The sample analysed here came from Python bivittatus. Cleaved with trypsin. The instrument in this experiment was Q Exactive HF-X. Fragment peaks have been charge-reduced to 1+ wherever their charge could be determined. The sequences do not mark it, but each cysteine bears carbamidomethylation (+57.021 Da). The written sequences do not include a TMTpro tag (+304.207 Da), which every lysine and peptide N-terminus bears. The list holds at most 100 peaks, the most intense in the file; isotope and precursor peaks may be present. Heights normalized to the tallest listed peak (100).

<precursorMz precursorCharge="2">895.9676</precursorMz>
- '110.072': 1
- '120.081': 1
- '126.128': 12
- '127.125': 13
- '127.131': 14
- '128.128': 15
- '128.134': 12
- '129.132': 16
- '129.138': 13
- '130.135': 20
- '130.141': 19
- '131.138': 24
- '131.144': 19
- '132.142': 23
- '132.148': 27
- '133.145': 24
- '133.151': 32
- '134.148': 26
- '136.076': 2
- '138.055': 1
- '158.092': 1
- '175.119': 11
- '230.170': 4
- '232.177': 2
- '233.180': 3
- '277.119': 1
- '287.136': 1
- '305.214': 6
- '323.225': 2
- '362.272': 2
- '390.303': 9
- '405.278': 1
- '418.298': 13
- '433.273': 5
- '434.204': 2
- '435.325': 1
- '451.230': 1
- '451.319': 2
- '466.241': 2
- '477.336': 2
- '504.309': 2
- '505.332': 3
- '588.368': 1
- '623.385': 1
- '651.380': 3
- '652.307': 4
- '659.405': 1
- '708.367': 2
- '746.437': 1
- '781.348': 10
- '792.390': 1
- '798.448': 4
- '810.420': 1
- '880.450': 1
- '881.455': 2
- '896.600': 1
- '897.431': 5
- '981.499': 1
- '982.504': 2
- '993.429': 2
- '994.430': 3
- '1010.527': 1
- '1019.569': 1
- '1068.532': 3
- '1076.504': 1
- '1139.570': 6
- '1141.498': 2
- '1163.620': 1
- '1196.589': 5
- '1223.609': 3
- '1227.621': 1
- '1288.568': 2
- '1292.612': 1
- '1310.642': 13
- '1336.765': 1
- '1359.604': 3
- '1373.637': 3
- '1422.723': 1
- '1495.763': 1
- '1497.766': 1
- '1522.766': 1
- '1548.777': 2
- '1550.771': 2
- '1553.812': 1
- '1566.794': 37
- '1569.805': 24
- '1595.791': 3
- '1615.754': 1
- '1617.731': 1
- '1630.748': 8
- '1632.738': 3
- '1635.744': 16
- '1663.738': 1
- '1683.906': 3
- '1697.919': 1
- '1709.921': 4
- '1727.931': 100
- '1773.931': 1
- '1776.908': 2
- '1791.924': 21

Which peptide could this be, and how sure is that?
1) ISM[Oxidation]ASTATGSIFER (prob. 99%)

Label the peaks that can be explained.
* 120.081 = F immonium
* 126.128 = reporter
* 127.125 = reporter
* 127.131 = reporter
* 128.128 = reporter
* 128.134 = reporter
* 129.132 = reporter
* 129.138 = reporter
* 130.135 = reporter
* 130.141 = reporter
* 131.138 = reporter
* 131.144 = reporter
* 132.142 = reporter
* 132.148 = reporter
* 133.145 = reporter
* 133.151 = reporter
* 134.148 = reporter
* 158.092 = y1-NH3
* 175.119 = y1
* 287.136 = y2-NH3
* 305.214 = intact tag
* 390.303 = a1
* 418.298 = b1
* 434.204 = y3-NH3
* 451.230 = y3
* 477.336 = a2
* 505.332 = b2
* 588.368 = b3-CH4SO
* 659.405 = b4-CH4SO
* 708.367 = y6
* 746.437 = b5-CH4SO
* 792.390 = y7-NH3
* 880.450 = y8
* 981.499 = y9
* 1019.569 = b8-CH4SO
* 1068.532 = y10
* 1139.570 = y11
* 1163.620 = b10-CH4SO
* 1227.621 = b10
* 1373.637 = y13